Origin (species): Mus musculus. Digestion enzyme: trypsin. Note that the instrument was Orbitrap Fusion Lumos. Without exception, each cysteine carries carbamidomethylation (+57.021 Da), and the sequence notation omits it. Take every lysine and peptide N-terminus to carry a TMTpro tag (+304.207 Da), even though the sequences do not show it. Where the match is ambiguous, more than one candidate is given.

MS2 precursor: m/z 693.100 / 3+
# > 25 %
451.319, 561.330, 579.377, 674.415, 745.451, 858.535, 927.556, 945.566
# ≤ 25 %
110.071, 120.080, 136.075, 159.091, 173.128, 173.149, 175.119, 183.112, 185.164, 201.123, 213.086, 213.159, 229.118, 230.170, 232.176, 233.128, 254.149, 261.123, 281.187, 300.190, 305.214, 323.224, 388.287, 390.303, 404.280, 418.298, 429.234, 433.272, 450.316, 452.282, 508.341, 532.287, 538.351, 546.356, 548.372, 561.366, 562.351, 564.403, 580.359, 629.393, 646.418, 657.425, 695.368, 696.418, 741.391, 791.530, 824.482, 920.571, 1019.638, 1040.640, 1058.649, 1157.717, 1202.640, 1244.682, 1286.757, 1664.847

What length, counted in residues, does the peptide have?
13 residues in total.

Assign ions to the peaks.
173.128 is LS-CO internal, 183.112 is LS-H2O internal, 185.164 is LV-CO internal, 201.123 is LS internal, 213.159 is LV internal, 229.118 is VE internal, 300.190 is SLV internal, 305.214 is intact tag, 429.234 is SLVE internal, 433.272 is b1, 451.319 is y1, 561.330 is b2, 561.366 is y2-H2O, 562.351 is y2-NH3, 579.377 is y2, 646.418 is a3, 674.415 is b3, 745.451 is b4, 791.530 is y4, 858.535 is b5, 920.571 is y5, 927.556 is b6-H2O, 945.566 is b6, 1019.638 is y6, 1040.640 is b7-H2O, 1058.649 is b7, 1157.717 is b8, 1286.757 is b9

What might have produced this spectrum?
QQLALSLVEVLQK
How sure: very high

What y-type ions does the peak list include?
y1, y2, y4, y5 and y6.

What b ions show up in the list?
b1, b2, b3, b4, b5, b6, b7, b8 and b9.

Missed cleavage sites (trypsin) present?
There are none.